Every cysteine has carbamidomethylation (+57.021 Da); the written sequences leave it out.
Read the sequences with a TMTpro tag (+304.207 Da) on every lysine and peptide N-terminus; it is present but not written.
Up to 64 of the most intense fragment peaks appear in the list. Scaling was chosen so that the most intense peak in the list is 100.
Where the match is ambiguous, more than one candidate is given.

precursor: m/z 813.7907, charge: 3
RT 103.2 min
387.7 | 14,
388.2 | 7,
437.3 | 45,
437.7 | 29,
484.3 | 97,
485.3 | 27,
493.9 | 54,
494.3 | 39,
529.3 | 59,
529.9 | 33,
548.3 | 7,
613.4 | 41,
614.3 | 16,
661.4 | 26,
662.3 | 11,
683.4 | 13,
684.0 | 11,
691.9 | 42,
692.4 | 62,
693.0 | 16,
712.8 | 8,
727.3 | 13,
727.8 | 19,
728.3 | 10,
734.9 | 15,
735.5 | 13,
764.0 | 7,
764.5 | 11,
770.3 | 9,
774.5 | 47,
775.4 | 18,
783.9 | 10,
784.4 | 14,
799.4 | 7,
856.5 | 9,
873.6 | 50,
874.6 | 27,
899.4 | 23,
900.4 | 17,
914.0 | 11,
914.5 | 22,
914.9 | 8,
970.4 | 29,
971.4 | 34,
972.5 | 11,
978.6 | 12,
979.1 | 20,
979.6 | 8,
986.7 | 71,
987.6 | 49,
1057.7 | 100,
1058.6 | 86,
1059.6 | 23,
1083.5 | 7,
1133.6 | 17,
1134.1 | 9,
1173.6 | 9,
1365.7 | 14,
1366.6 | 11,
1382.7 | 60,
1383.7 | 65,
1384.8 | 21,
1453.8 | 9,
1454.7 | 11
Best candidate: GADLLVIAPLNSDGWEPVLR
Posterior probability: 0.99
Close rivals: n/a
Molecular formula: C105[13C]7H180N26[15N]2O32; Monoisotopic mass: 2438.3494 Da; Intensity explained: 57%; Organism: Streptomyces formicae; Precursor neutral mass: 2438.350 Da
Fragment matches: {"1057.7": "b8", "484.3": "y4", "986.7": "b7", "1383.7": "y12 13C", "1382.7": "y12", "493.9": "b7^2", "873.6": "b6", "987.6": "b7 13C", "774.5": "b5", "613.4": "y5", "971.4": "y8", "485.3": "y4 13C", "874.6": "b6 13C", "661.4": "b4", "914.5": "b15^2", "727.8": "y13^2", "775.4": "b5 13C", "1133.6": "b19^2", "614.3": "y5 13C", "734.9": "b12^2", "1365.7": "y12-NH3", "978.6": "b16^2", "1366.6": "y12-NH3 13C", "662.3": "b4 13C", "972.5": "y8 13C", "1454.7": "y13 13C", "1453.8": "y13", "856.5": "y7", "388.2": "b5^2", "548.3": "b3", "799.4": "y6"}

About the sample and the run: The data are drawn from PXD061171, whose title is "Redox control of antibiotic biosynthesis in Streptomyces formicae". Sample organism: Streptomyces formicae. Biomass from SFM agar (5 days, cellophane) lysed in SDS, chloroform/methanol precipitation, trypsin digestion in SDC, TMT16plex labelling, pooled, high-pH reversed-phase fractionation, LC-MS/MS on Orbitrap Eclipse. Proteins were digested with trypsin. Mass spectrometer: Orbitrap Eclipse. Fragmentation method: CID. Fragments were measured at unit resolution, so match them within 0.5 m/z.